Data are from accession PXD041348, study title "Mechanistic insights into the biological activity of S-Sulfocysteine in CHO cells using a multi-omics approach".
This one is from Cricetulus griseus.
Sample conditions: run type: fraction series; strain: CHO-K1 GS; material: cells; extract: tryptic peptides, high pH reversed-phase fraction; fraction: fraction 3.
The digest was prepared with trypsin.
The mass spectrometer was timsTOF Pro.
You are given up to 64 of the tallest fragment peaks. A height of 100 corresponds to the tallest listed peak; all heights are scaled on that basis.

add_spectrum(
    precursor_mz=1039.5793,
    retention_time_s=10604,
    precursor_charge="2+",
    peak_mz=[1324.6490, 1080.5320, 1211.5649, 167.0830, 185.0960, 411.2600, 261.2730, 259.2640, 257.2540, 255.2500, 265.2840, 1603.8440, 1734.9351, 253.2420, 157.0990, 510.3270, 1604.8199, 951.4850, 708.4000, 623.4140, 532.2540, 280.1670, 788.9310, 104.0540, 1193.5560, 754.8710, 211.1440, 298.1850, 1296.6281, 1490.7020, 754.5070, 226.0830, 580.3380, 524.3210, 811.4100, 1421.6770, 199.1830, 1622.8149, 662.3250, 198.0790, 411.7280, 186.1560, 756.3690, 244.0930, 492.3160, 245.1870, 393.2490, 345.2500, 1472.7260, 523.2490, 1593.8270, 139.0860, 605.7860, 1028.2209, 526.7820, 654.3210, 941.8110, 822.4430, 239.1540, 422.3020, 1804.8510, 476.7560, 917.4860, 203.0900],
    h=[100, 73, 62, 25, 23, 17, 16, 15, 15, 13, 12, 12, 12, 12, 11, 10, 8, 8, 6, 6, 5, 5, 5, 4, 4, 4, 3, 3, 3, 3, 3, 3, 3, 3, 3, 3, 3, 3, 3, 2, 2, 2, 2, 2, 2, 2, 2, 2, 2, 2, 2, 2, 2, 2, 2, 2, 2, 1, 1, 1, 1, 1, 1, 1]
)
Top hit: [TMTpro]-FGAQNEEMLPSILVLL
Confidence in the match: high, 99%
Formula: C89[13C]7H157N19[15N]2O27S
Precursor mass error: -0.7 ppm
Share of listed intensity explained: 56%
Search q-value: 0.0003
From protein: Coatomer subunit gamma (Copg1, G3HID3)
Location: 498-513
Species: Cricetulus griseus
Precursor neutral mass: 2077.144 Da
Termini: one end was not made by the enzyme
Order not fixed by the main ion series: F1-A3, P10-V14
Peak labels: 1324.6490 = b9, 1080.5320 = b7, 1211.5649 = b8, 411.2600 = internal LPSI, 510.3270 = internal PSILV, 1604.8199 = b12-NH3, 951.4850 = b6, 708.4000 = b4, 623.4140 = internal PSILVL, 104.0540 = imm M, 1193.5560 = b8-H2O, 211.1440 = internal LP, 1490.7020 = b11-H2O, 754.5070 = y7, 226.0830 = internal NE-H2O, 580.3380 = b3, 244.0930 = internal NE, 245.1870 = y2, 822.4430 = b5